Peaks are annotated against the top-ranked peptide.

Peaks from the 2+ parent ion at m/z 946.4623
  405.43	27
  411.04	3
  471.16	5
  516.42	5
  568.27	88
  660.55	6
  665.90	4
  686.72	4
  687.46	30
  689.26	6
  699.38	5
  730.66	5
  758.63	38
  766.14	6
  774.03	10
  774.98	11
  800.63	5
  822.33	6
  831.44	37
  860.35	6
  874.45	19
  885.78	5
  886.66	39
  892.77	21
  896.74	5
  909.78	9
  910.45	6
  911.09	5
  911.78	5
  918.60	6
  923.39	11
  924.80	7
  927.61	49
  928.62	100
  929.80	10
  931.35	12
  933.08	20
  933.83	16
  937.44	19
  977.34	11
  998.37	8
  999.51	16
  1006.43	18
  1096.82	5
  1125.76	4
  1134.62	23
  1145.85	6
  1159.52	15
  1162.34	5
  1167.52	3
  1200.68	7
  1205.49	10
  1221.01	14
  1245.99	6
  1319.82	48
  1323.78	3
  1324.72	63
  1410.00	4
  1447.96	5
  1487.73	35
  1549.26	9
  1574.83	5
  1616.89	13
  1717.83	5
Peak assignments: y5+ at 687.46; y6+ at 758.63; y7+ at 886.66; y8+ at 999.51; y9+ at 1159.52; y10+ at 1319.82; y10++ at 660.55; y12++ at 774.98; y13++ at 831.44; b8+ at 1006.43; b9+ at 1134.62; b10+ at 1205.49; p-H2O++ at 937.44
Leading candidate: VMITQC[Carbamidomethyl]C[Carbamidomethyl]IQALYETR[Label:13C(6)] (confidence 99%)
Chemical formula: C73[13C]6H132N22O25S3 | Stretches of unproven order: V1-M2, T4-Q5, L11-R15

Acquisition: Sample species: Saccharomyces cerevisiae. Recorded for this sample: material: mother cells; treatment: alpha-factor synchronization; time: one cell cycle after G1 release; fraction: fraction 11. The proteins underwent trypsin digestion. The instrument was LTQ Orbitrap. The fragment scans are low resolution (about ±0.5 m/z).